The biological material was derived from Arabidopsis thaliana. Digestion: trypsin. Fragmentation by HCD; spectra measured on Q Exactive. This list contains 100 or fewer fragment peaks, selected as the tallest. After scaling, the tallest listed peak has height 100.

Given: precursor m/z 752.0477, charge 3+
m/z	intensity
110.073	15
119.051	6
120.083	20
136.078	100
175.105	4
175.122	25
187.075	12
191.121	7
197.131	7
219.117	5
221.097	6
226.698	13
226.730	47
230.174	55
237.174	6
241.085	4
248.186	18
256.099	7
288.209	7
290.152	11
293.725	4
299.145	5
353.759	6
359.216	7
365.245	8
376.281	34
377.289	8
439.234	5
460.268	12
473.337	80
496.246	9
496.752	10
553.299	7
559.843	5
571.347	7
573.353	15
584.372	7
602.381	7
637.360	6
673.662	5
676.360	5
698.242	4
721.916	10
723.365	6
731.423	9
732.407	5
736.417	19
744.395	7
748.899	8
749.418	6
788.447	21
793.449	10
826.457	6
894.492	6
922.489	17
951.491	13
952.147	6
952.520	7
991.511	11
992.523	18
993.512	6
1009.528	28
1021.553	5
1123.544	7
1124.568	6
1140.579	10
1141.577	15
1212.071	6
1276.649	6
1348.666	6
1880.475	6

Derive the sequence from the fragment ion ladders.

The neutral mass of the precursor (m/z 752.0477, 3+) is 2253.121 Da.

y-ion ladder, read starting at the C-terminus, from H2O plus a proton (19.018):
y1 376.281: +357.263 = K(+229.16)
y2 473.337: +97.056 = P
y3 602.381: +129.044 = E
y4 731.423: +129.042 = E
y5 788.447: +57.024 = G
Step from the last y ion to MH+: 1465.68 = a stretch of undetermined residues

b ladder (N-terminus first), start = proton (1.007):
b1 359.216: +358.209 = E with the terminal +229.16
b2 460.268: +101.052 = T
b3 573.353: +113.085 = L/I
b4 736.417: +163.064 = Y
b5 793.449: +57.032 = G
b6 922.489: +129.040 = E
b7 1009.528: +87.039 = S
b8 1140.579: +131.051 = M

b 1140.579 plus y 788.447 differs from the neutral mass plus two protons by 326.11 = perhaps Y + Y

Together the steps give [TMT6plex]-ETLYGESM[326.11 Da]GEEPK[TMT6plex], with each open stretch written as its mass. L stands for leucine or isoleucine, which have the same mass.

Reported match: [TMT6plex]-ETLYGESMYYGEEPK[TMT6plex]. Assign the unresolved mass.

326.11: YY, 326.127 by calculation
The peptide's calculated mass is 2253.092 Da.

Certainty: high, 99%
Fragment matches:
* 136.078 = immonium Y
* 473.337 = y2
* 230.174 = tag ion
* 376.281 = y1
* 1009.528 = b7
* 788.447 = y5
* 736.417 = b4
* 922.489 = b6
* 573.353 = b3
* 460.268 = b2
* 187.075 = GE internal
* 991.511 = b7-18
* 793.449 = b5
* 1140.579 = b8
* 731.423 = y4
* 377.289 = y1 isotope
* 602.381 = y3
* 359.216 = b1
* 584.372 = y3-18
* 221.097 = YG internal
* 237.174 = y2^2
* 894.492 = a6